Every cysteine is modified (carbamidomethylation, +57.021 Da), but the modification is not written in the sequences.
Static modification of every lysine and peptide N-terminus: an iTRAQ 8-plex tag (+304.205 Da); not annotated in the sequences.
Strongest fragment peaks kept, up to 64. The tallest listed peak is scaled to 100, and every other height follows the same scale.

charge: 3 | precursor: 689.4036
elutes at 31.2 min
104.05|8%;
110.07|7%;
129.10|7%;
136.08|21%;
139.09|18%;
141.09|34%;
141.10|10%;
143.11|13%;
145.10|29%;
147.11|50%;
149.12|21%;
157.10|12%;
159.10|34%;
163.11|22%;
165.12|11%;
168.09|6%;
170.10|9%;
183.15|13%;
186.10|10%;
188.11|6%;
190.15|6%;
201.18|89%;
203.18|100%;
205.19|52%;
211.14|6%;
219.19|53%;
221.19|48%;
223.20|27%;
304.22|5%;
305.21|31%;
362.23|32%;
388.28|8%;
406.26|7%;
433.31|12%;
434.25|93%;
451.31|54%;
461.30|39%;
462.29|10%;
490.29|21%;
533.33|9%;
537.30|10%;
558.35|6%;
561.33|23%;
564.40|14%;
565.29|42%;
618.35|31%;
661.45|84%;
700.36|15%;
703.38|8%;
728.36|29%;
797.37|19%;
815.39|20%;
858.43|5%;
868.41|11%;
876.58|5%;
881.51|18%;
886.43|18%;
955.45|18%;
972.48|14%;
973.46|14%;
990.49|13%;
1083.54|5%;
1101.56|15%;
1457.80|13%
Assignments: {"y1": 451.31, "y2": 564.40, "y3": 661.45, "b1": 434.25, "b2": 565.29, "b3": 728.36, "b4": 815.39, "b5": 886.43, "b6": 973.46, "b7++": 703.38, "b4-H2O": 797.37, "b5-H2O": 868.41, "b6-H2O": 955.45, "a1": 406.26, "a2": 537.30, "a3": 700.36, "a5": 858.43, "immonium M": 104.05, "immonium Y": 136.08, "tag ion": 305.21}
Candidates, best first:
  EMYSASKPLK, probability 99%
PTMs: only the fixed ones
Matched intensity: 35%

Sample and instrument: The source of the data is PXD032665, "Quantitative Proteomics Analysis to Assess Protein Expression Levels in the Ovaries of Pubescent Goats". Taxonomy: Capra hircus. Experimental condition: strain: Anhui white goat; material: ovary; itraq mix: prepubertal and pubertal ovaries. The proteins were cleaved with trypsin. Source instrument: Q Exactive HF.